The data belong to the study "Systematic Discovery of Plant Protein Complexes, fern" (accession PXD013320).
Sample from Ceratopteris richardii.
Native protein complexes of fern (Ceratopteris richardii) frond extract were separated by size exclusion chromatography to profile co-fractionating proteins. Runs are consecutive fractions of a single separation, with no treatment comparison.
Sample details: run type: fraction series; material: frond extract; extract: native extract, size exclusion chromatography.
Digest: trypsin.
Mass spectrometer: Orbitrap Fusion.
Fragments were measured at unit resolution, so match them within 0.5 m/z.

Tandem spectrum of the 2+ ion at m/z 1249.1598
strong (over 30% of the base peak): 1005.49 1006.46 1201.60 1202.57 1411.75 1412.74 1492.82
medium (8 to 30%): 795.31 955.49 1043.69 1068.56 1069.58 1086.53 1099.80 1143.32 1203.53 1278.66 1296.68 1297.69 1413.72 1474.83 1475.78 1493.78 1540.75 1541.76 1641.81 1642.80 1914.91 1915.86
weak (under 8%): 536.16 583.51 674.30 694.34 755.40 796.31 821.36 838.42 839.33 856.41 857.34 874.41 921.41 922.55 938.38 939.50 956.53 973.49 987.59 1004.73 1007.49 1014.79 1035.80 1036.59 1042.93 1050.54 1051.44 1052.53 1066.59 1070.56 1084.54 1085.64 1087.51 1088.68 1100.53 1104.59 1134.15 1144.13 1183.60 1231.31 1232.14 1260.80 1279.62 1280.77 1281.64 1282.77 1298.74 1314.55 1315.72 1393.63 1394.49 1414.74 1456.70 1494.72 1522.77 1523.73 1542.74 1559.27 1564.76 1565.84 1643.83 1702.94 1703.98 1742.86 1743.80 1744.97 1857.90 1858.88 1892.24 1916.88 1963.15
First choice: VISLGIGDTTEPIPVPITSAMEEK - 99%
Mods: none; Calculated mass: 2496.3033 Da; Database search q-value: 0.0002; From protein: Aminotransferase class I/classII large domain-containing protein (KP509_13G050800, A0A8T2TFE8); Neutral mass: 2496.305 Da; Order not fixed by the main ion series: V1-I2, L4-I6, P12-I13, P16-I17, S19-A20, M21-K24
Annotation:
ion	m/z
y4	536.16
y6 +SA	694.34
y7 +T	795.31
y9 +PI	1005.49
y10 +V	1104.59
y11 +P	1201.60
y13 +PI	1411.75
y14 +E	1540.75
y15 +T	1641.81
y15^2	821.36
y16 +T	1742.86
y17 +D	1857.90
y18 +G	1914.91
y21^2 +LGI	1099.80
y22^2 +S	1143.32
b6	583.51
b8 +GD	755.40
b9 +T	856.41
b11 +TE	1086.53
b13 +PI	1296.68
b15 +PV	1492.82
b17 +PI	1702.94
y14-H2O	1522.77
b9-H2O	838.42
b10-H2O	939.50
b11-H2O	1068.56
b13-H2O	1278.66
b15-H2O	1474.83
y7 iso1	796.31
b9 iso1	857.34
y9 iso1	1006.46
b11-H2O iso1	1069.58
y11 iso1	1202.57
b13-H2O iso1	1279.62
y13 iso1	1412.74
b15-H2O iso1	1475.78
b15 iso1	1493.78
y14 iso1	1541.76
y15 iso1	1642.80
b17 iso1	1703.98
y16 iso1	1743.80
y17 iso1	1858.88
y18 iso1	1915.86